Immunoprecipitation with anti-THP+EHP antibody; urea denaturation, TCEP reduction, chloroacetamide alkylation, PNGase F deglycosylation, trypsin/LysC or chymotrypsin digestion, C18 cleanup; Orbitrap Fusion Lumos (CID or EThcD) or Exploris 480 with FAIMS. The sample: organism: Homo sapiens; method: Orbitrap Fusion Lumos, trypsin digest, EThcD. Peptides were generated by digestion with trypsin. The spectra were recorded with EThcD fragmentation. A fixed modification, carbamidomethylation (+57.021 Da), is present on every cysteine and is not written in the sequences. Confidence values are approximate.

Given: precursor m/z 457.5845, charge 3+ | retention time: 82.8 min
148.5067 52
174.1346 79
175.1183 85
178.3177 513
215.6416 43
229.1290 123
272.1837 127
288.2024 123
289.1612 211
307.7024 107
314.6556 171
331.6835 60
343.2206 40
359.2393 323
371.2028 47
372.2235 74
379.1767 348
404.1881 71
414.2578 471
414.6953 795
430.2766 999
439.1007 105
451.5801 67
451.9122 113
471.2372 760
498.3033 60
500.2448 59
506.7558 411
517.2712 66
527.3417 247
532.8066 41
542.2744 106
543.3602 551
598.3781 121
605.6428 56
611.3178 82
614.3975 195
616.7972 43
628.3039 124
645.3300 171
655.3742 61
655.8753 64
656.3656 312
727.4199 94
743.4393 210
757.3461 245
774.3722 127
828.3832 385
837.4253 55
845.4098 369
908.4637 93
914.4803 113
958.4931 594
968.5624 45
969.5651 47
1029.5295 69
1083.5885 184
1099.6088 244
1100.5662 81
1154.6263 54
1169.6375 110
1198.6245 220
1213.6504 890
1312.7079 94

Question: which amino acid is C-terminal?
Arginine [R].

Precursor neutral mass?
Result 1369.732 Da; calc: (m/z − 1.00728) × 3.

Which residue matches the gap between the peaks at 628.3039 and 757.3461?
The residue matching the gap of 129.0422 is glutamate (E), residue mass 129.0426.

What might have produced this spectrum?
RDDLQEAIAALR
Estimated probability: 99%
Not ruled out: n/a

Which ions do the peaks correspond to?
175.1183 y1, 288.2024 y2, 359.2393 y3, 430.2766 y4, 215.6416 y4^2, 543.3602 y5, 614.3975 y6, 307.7024 y6^2, 743.4393 y7, 372.2235 y7^2, 1099.6088 y10, 272.1837 z2, 343.2206 z3, 414.2578 z4, 527.3417 z5, 598.3781 z6, 727.4199 z7, 968.5624 z9, 1083.5885 z10, 1198.6245 z11, 500.2448 b4, 628.3039 b5, 314.6556 b5^2, 757.3461 b6, 379.1767 b6^2, 828.3832 b7, 414.6953 b7^2, 471.2372 b8^2, 506.7558 b9^2, 542.2744 b10^2, 174.1346 c1, 289.1612 c2, 404.1881 c3, 517.2712 c4, 645.3300 c5, 774.3722 c6, 845.4098 c7, 958.4931 c8, 1029.5295 c9, 1100.5662 c10, 1213.6504 c11, 969.5651 z9+H, 451.5801 p-H2O^3, 451.9122 p-NH3^3